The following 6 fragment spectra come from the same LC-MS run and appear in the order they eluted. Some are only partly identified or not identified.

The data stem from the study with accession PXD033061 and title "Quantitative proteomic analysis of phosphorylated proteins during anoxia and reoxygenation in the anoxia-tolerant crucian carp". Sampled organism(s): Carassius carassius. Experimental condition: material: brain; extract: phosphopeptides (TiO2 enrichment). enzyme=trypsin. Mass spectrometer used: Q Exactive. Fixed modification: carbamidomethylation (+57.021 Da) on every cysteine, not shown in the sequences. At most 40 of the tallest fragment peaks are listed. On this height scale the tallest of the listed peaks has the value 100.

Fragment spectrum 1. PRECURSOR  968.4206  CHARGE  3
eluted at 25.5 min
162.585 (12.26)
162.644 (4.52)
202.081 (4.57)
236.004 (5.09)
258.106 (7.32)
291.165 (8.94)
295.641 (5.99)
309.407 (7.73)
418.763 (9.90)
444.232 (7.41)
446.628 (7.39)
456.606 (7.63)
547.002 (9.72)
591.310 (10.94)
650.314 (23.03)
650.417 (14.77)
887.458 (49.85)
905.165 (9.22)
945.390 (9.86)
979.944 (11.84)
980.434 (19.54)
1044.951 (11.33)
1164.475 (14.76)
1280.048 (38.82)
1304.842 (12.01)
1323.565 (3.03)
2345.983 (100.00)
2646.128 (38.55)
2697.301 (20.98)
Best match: AADSGGVEEEAAGEQEQNDEPQAGKDSGK (confidence 90%)
PTMs: none
Cleavages seen: 7 of 28
Peak annotations:
202.081: SGG internal
258.106: b3
291.165: y3
444.232: y9 2+
591.310: y6
887.458: y9
945.390: b10
979.944: y19 2+
1164.475: y22-H2O 2+
1280.048: y25 2+
1323.565: y26 2+
2345.983: y22
2646.128: y26

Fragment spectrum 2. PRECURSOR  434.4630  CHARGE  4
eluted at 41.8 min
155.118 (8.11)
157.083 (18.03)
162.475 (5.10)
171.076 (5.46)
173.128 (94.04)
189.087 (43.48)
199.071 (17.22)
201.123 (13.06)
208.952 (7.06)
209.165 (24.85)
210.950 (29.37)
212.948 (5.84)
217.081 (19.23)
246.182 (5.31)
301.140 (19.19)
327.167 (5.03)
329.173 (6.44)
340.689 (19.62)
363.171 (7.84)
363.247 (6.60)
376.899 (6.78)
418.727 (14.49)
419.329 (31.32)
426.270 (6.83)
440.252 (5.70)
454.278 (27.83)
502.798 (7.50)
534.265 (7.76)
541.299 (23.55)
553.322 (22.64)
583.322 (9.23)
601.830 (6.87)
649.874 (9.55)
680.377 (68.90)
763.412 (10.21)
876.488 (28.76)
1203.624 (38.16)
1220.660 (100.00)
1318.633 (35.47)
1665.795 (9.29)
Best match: DTSLDTKLT[+79.9663]PEAHVK (confidence 95%)
PTMs: phosphorylation on T9
Cleavages seen: 7 of 14
Peak annotations:
173.128: SL-CO internal
189.087: a2
199.071: b2-H2O
201.123: SL internal
217.081: b2
246.182: y2
340.689: y6 2+
454.278: y4
502.798: y9-H3PO4 2+
534.265: PEAHV internal
553.322: y10-H3PO4 2+
583.322: y5
680.377: y6
763.412: y7-H3PO4
876.488: y8-H3PO4
1203.624: y10
1220.660: y11-H3PO4
1318.633: y11

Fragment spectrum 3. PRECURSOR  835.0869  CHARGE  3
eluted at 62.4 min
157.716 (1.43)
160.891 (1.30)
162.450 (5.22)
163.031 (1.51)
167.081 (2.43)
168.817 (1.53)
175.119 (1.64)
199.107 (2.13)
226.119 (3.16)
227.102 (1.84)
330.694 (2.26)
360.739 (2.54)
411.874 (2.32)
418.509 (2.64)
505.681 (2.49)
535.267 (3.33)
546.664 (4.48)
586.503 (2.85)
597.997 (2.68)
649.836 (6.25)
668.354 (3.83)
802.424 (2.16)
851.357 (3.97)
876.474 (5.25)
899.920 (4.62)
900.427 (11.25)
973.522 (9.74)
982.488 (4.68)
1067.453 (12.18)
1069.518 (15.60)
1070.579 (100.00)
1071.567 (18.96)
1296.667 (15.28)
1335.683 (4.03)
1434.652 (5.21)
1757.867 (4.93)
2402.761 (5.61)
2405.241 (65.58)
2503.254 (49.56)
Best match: KANS[+79.9663]EGAILDKPEPPPTFMKPR (confidence 90%)
PTMs: phosphorylation on S4
Cleavages seen: 6 of 21
From protein: Capping protein, Arp2/3 and myosin-I linker protein 3-like isoform X1 (LOC113118416, A0A6P6RCX9)
Protein positions: 1383-1404
Peak annotations:
175.119: y1
668.354: b13-H3PO4 2+
802.424: p-H3PO4 3+
851.357: b8
876.474: y7
973.522: y8
1070.579: y9
1296.667: y11
1335.683: b13-H3PO4

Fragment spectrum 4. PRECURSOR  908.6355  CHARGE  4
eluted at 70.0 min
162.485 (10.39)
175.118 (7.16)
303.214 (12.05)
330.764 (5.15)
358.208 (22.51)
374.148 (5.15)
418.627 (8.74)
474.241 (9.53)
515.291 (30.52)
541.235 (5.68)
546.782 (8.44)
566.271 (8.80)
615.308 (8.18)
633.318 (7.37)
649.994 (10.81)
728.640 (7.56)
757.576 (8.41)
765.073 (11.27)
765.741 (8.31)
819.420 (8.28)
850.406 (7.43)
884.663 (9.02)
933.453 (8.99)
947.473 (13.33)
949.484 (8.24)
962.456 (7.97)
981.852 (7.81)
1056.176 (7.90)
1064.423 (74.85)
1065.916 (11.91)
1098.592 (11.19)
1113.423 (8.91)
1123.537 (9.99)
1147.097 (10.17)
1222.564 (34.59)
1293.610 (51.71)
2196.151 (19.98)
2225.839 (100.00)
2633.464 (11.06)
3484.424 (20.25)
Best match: M[+15.9949]LPHAPGVQM[+15.9949]QAIPEDAVQEDS[+79.9663]GDEEDDPDKR (confidence 90%)
PTMs: oxidation on M1, oxidation on M10 and phosphorylation on S22
Cleavages seen: 10 of 31
From protein: Histone deacetylase 1 (LOC113119558, A0A6P6RGL8)
Protein positions: 373-404
Peak annotations:
175.118: y1
303.214: y2
474.241: b9 2+
515.291: y4
566.271: b5
819.420: b8
947.473: b9
1064.423: y19-H3PO4 2+
1113.423: y19 2+
1222.564: b11
1293.610: b12
2225.839: y19
3484.424: y31

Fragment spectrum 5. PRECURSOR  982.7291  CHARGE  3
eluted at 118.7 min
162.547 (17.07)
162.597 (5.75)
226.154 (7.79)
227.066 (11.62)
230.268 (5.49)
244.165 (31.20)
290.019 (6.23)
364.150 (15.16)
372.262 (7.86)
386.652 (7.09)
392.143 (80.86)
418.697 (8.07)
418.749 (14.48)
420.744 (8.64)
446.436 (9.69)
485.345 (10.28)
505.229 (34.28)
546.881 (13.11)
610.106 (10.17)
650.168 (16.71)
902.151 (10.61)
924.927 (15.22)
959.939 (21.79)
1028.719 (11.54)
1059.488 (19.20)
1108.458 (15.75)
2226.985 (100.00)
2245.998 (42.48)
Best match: [+42.0106]-SDFIES[+79.9663]EAEES[+79.9663]EEEFEEKDLKPK (confidence 90%)
PTMs: acetylation on the N-terminus, phosphorylation on S6 and phosphorylation on S11
Cleavages seen: 5 of 22
Peak annotations:
226.154: y2-H2O
227.066: b2-H2O
244.165: y2
364.150: a3
372.262: y3
392.143: b3
420.744: y7-NH3 2+
485.345: y4
505.229: b4
959.939: y16-H3PO4 2+

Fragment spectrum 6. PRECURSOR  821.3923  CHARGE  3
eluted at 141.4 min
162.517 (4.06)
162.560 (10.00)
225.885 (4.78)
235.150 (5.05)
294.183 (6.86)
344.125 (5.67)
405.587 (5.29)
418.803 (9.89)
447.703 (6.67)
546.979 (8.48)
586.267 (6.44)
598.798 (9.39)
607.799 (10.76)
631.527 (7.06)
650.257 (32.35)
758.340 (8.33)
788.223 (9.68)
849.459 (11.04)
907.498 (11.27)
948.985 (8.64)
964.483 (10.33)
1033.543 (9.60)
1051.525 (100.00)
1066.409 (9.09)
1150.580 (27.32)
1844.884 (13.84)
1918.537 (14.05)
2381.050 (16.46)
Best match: RKS[+79.9663]VPMDMSSLVSDSFAHLFK (confidence 60%); alternatively RKSVPMDMS[+79.9663]SLVSDSFAHLFK (confidence 20%); alternatively RKSVPMDMSS[+79.9663]LVSDSFAHLFK (confidence 10%)
From protein: Microtubule-associated protein (LOC113053035, A0A6P6KM76)
Protein positions: 656-676
Peak annotations under the best match:
294.183: y2
344.125: PMD internal
447.703: b7 2+
607.799: b11-H3PO4 2+
849.459: y7
964.483: y8
1051.525: y9
1150.580: y10